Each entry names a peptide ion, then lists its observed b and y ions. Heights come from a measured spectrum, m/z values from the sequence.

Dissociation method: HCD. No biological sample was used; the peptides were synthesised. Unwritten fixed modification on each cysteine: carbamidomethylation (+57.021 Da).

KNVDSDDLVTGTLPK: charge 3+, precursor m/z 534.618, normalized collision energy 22
244.166;0.11 <y2>
308.687;0.12 <y6++>
342.214;0.01 <b3>
358.221;0.13 <y7++>
387.667;0.04 <b7++>
414.763;0.02 <y8++>
444.209;0.12 <b8++>
457.241;0.01 <b4>
458.297;0.03 <y4>
493.743;0.11 <b9++>
515.319;0.26 <y5>
544.273;0.15 <b5>
616.366;1.00 <y6>
659.299;0.02 <b6>
715.435;0.32 <y7>
774.326;0.47 <b7>
828.519;0.01 <y8>
887.411;0.82 <b8>
986.479;0.13 <b9>

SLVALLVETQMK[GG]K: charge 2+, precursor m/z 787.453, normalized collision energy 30
147.113;0.12 <y1>
201.123;0.42 <b2>
300.192;0.44 <b3>
371.229;0.52 <b4>
389.251;0.20 <y2>
484.313;0.38 <b5>
520.291;0.16 <y3>
597.397;0.16 <b6>
648.350;0.09 <y4>
696.465;0.05 <b7>
749.397;0.31 <y5>
878.440;0.60 <y6>
977.508;1.00 <y7>
1090.593;0.78 <y8>
1185.655;0.04 <b11>
1203.677;0.29 <y9>
1274.714;0.29 <y10>

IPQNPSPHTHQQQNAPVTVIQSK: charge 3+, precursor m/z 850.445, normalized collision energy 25
453.246;0.25 <b4>
839.906;0.75 <b15++>
871.525;0.50 <y8>
1049.045;1.00 <y19++>
1106.067;0.25 <y20++>

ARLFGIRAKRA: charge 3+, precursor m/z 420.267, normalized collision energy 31
228.146;0.19 <b2>
246.156;0.08 <y2>
341.230;0.08 <b3>
374.251;0.15 <y3>
386.251;0.19 <y7++>
407.756;0.15 <b7++>
445.288;0.35 <y4>
459.785;0.38 <y8++>
488.298;0.15 <b4>
507.322;0.46 <b9++>
516.327;1.00 <y9++>
545.319;0.54 <b5>
658.404;0.19 <b6>

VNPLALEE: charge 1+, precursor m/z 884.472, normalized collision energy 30
148.060;0.07 <y1>
214.119;0.95 <b2>
277.103;0.14 <y2>
311.171;0.58 <b3>
390.187;0.09 <y3>
424.255;0.50 <b4>
461.224;0.10 <y4>
495.293;0.83 <b5>
608.377;0.33 <b6>
671.361;1.00 <y6>
737.419;0.12 <b7>

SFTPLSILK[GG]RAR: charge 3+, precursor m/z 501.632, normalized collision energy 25
235.108;0.20 <b2>
336.155;0.10 <b3>
479.301;0.05 <y7++>
535.843;0.06 <y8++>
584.370;1.00 <y9++>
634.893;0.90 <y10++>
708.428;0.02 <y11++>

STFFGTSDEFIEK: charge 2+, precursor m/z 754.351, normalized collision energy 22
147.113;0.07 <y1>
189.087;0.14 <b2>
276.155;0.14 <y2>
336.155;0.37 <b3>
389.239;0.07 <y3>
483.224;0.21 <b4>
536.308;0.05 <y4>
540.245;0.06 <b5>
586.777;0.11 <y10++>
641.293;0.05 <b6>
660.311;0.66 <y11++>
665.350;0.05 <y5>
710.835;0.03 <y12++>
728.325;0.01 <b7>
780.377;0.10 <y6>
843.352;0.01 <b8>
867.409;0.30 <y7>
968.457;0.25 <y8>
972.395;0.02 <b9>
1025.479;1.00 <y9>
1119.463;0.02 <b10>
1172.547;0.57 <y10>
1232.547;0.02 <b11>
1319.615;0.14 <y11>
1361.590;0.02 <b12>

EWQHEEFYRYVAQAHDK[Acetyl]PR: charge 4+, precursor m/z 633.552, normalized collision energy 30
175.119;0.02 <y1>
272.172;0.04 <y2>
316.129;0.05 <b2>
347.685;0.23 <y5++>
383.204;0.06 <y6++>
442.277;0.16 <y3>
444.188;0.02 <b3>
447.233;0.01 <y7++>
482.752;0.04 <y8++>
515.936;0.02 <y12+++>
557.304;0.28 <y4>
564.958;0.14 <y13+++>
607.973;0.14 <y14+++>
613.817;0.05 <y10++>
650.987;0.30 <y15+++>
653.286;0.02 <b9++>
694.363;0.18 <y5>
696.673;1.00 <y16+++>
739.359;0.14 <y17+++>
765.400;0.09 <y6>
773.400;0.02 <y12++>
819.870;0.06 <b12++>
846.934;0.06 <y13++>
883.900;0.06 <b13++>
893.459;0.07 <y7>
911.455;0.10 <y14++>
919.418;0.04 <b14++>
964.496;0.02 <y8>
975.977;0.13 <y15++>